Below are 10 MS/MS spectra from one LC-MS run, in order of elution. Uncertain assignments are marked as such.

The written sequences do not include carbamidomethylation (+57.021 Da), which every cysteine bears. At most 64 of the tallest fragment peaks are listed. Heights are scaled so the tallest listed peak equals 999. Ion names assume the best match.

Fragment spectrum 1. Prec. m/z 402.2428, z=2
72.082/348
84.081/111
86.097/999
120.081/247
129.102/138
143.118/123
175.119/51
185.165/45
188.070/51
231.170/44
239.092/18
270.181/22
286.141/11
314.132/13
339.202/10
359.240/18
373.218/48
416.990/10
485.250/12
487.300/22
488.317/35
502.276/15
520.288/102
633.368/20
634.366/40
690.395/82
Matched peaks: 175.119 is y1 +R, 373.218 is y3 +TP, 520.288 is y4 +F, 633.368 is y5 +L, 690.395 is y6 +G, 502.276 is y4-H2O, 143.118 is a2, 86.097 is imm(L/I), 120.081 is imm(F)
Proposed sequence: LGLFTPR
Reliability: 99%
Share of listed intensity explained: 64%; Backbone bonds with an ion: 5 of 6; Stretches of unproven order: T5-P6

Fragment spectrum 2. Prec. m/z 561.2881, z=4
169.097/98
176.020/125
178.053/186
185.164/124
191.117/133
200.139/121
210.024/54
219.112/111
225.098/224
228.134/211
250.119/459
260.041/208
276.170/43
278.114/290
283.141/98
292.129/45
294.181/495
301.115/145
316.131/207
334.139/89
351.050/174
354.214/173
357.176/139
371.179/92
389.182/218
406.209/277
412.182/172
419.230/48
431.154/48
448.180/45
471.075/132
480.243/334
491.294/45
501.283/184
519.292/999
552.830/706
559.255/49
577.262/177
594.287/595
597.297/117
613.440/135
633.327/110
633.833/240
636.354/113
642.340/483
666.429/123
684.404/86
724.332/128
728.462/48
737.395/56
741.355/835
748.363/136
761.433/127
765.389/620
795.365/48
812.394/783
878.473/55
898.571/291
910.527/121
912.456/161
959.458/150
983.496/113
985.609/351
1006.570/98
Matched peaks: 294.181 is y2 +FK, 480.243 is y4 +GE, 594.287 is y5 +N, 741.355 is y6 +F, 371.179 is y6(2+), 812.394 is y7 +A, 959.458 is y8 +F, 278.114 is b2 +NY, 406.209 is b3 +K, 519.292 is b4 +I, 642.340 is b12(2+), 276.170 is y2-H2O, 577.262 is y5-NH3, 724.332 is y6-NH3, 795.365 is y7-NH3, 389.182 is b3-NH3, 501.283 is b4-H2O, 633.833 is b12-NH3(2+), 250.119 is a2, 491.294 is a4, 169.097 is internal PA, 191.117 is internal FA-CO, 219.112 is internal FA, 283.141 is internal PAN, 301.115 is internal NGE, 316.131 is internal GEF-H2O, 334.139 is internal GEF, 354.214 is internal PAGK, 412.182 is internal PANE, 448.180 is internal FNGE
Proposed sequence: NYKIPAGKPANEFAFNGEFK
Reliability: 90%
Share of listed intensity explained: 60%; Backbone bonds with an ion: 9 of 19; Stretches of unproven order: N1-Y2, P5-E12, G17-E18, F19-K20

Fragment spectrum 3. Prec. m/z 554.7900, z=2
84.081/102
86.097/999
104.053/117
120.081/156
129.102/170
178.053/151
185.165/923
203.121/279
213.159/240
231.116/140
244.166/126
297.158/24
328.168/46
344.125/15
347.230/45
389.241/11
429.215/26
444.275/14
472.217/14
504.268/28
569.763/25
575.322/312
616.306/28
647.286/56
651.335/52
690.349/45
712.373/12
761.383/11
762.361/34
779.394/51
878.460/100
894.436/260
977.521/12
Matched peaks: 389.241 is y3 +ELK, 504.268 is y4 +D, 651.335 is y5 +F, 779.394 is y6 +Q, 878.460 is y7 +V, 977.521 is y8 +V, 231.116 is b2 +MV, 129.102 is y1-H2O, 761.383 is y6-H2O, 762.361 is y6-NH3, 203.121 is a2, 84.081 is imm(K-NH3), 86.097 is imm(L/I), 104.053 is imm(M), 120.081 is imm(F)
Proposed sequence: MVVQFDELK
Reliability: 99%
Share of listed intensity explained: 49%; Backbone bonds with an ion: 6 of 8; Stretches of unproven order: E7-K9

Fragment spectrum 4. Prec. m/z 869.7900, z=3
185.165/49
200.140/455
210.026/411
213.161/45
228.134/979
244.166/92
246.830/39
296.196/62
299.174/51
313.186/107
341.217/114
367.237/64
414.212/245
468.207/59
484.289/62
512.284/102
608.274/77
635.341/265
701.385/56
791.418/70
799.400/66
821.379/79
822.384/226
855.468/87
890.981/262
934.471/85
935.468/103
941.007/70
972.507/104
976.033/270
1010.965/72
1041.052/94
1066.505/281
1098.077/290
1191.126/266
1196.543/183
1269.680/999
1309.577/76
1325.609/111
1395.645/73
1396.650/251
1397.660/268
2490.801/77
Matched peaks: 972.507 is y9, 1269.680 is y12 +PTV, 635.341 is y12(2+), 855.468 is y16(2+), 890.981 is y17(2+) +A, 976.033 is y19(2+) +AV, 228.134 is b2 +NL, 414.212 is b3 +W, 200.140 is a2
Proposed sequence: NLWNEAVALNNVPTVSGPEADRLK
Reliability: 90%
Share of listed intensity explained: 47%; Backbone bonds with an ion: 7 of 23; Stretches of unproven order: N1-L2, N4-E5, A6-V7, L9-V12, P13-V15, S16-K24
Apparently also in the isolation window: VQIAQMMLNVDSQMK, charge 2, m/z 868.43; its peaks: 341.217 is b3, 608.274 is y5, 821.379 is y7, 934.471 is y8, 1196.543 is y10, 1395.645 is y12

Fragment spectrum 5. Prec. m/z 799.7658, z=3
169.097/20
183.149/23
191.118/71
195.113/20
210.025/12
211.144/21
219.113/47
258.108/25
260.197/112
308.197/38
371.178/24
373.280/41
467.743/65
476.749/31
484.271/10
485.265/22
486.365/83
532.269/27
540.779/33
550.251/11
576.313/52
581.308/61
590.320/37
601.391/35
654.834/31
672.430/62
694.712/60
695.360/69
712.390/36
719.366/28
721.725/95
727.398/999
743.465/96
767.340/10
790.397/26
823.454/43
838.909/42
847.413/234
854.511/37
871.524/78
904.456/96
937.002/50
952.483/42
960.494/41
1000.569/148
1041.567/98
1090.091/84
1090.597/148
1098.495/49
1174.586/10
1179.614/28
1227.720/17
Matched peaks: 260.197 is y2 +IK, 373.280 is y3 +I, 486.365 is y4 +I, 601.391 is y5 +D, 672.430 is y6 +A, 743.465 is y7 +A, 871.524 is y8 +Q, 1000.569 is y9 +E, 694.712 is y18(3+), 1090.091 is y19(2+) +P, 219.113 is b2 +FA, 191.118 is a2, 258.108 is internal AAD, 308.197 is internal PPL, 581.308 is internal PPLCI, 1090.597 is y19(2+) iso1
Proposed sequence: FAPPLCINKEQVEQAADIIIK
Reliability: 99%
Share of listed intensity explained: 32%; Backbone bonds with an ion: 10 of 20; Stretches of unproven order: F1-A2, P4-V12, I20-K21

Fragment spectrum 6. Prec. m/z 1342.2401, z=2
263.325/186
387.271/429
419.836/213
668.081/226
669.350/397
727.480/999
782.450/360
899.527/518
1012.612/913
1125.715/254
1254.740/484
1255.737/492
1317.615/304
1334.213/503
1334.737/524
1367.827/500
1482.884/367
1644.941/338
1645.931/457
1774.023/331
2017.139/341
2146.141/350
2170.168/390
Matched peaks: 387.271 is y3 +VIR, 727.480 is y6 +NLI, 899.527 is y8 +GD, 1012.612 is y9 +L, 1125.715 is y10 +I, 1254.740 is y11 +E, 1367.827 is y12 +I, 1644.941 is y14 +YN, 669.350 is b6, 782.450 is b7 +L, 1255.737 is y11 iso1, 1645.931 is y14 iso1
Proposed sequence: KVNPTELEQYNIEILGDNLIVIR
Reliability: 90%
Share of listed intensity explained: 62%; Backbone bonds with an ion: 10 of 22; Stretches of unproven order: K1-E6, E8-Q9, Y10-N11, G16-D17, N18-I20, V21-R23

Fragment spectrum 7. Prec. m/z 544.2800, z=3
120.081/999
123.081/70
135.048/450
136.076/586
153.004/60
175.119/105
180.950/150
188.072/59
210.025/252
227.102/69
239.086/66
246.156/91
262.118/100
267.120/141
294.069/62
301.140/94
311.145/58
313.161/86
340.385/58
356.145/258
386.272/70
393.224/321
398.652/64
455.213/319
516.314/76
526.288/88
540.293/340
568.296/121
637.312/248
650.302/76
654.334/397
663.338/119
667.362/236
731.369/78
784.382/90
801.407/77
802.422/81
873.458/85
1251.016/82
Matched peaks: 175.119 is y1 +R, 246.156 is y2 +A, 393.224 is y3 +F, 540.293 is y4 +F, 654.334 is y5 +N, 801.407 is y6 +F, 455.213 is b4, 667.362 is b6 +VL, 637.312 is y5-NH3, 784.382 is y6-NH3, 227.102 is internal PE, 262.118 is internal FN, 356.145 is internal PEE, 568.296 is internal PEEVL, 120.081 is imm(F), 136.076 is imm(Y)
Proposed sequence: VPEEVLYFNFFAR
Reliability: 99%
Share of listed intensity explained: 64%; Backbone bonds with an ion: 8 of 12; Stretches of unproven order: V1-E4, V5-L6

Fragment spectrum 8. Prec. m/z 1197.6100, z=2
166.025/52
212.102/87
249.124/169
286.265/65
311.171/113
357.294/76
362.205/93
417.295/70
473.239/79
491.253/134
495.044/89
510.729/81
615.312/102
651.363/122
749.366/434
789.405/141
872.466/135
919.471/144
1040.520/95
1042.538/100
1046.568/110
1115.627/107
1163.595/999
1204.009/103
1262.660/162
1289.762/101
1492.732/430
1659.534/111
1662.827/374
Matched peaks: 749.366 is y7, 919.471 is y9 +GI, 1163.595 is y11 +PF, 1262.660 is y12 +V, 1492.732 is y14 +DD, 1662.827 is y16 +GI, 249.124 is b2 +TF, 362.205 is b3 +L, 491.253 is b4 +E, 789.405 is b8, 473.239 is b4-H2O
Proposed sequence: TFLEVAAGIDDVPFGISTEDAVK
Reliability: 90%
Share of listed intensity explained: 65%; Backbone bonds with an ion: 10 of 22; Stretches of unproven order: T1-F2, V5-A7, P13-F14, G15-I16, S17-K23

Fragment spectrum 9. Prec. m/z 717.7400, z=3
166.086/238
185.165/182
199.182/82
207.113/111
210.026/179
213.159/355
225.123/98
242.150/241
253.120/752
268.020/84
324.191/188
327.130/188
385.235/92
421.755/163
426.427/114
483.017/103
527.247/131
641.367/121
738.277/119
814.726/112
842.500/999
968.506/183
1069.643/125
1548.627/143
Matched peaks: 842.500 is y8, 421.755 is y8(2+), 1069.643 is y10 +NL, 213.159 is b2 +LV, 641.367 is b5 +EWL, 324.191 is b3-H2O, 185.165 is a2
Proposed sequence: LVEWLINDVNLPSIVEAVK
Reliability: 60%
Other possibilities: none of these [40%]

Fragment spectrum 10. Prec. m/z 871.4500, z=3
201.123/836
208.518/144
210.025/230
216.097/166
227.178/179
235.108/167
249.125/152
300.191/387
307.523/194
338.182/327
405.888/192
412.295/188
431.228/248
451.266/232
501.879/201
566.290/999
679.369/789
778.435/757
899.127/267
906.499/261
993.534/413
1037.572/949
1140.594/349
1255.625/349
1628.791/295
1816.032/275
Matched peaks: 338.182 is y2 +YR, 451.266 is y3 +L, 566.290 is y4 +D, 679.369 is y5 +L, 778.435 is y6 +V, 906.499 is y7 +Q, 993.534 is y8 +S, 1140.594 is y9 +F, 1255.625 is y10 +D, 249.125 is b2 +FT, 431.228 is b4-H2O, 201.123 is internal SL, 216.097 is internal SQ, 235.108 is internal FS
Proposed sequence: FTSLAPAALLDQEDFSQVLDLYR
Reliability: 90%
Share of listed intensity explained: 63%; Backbone bonds with an ion: 10 of 22; Stretches of unproven order: F1-T2, S3-E13, Y22-R23

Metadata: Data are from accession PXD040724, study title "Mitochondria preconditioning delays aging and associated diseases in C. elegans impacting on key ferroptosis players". Sampled organism(s): Caenorhabditis elegans. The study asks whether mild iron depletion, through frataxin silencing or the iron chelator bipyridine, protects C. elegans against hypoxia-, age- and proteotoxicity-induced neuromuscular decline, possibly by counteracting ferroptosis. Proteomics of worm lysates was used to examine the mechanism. Recorded for this sample: material: whole worms; extract: tryptic digest of worm lysate. The digesting enzyme was trypsin. The experiment used Q Exactive as its mass spectrometer.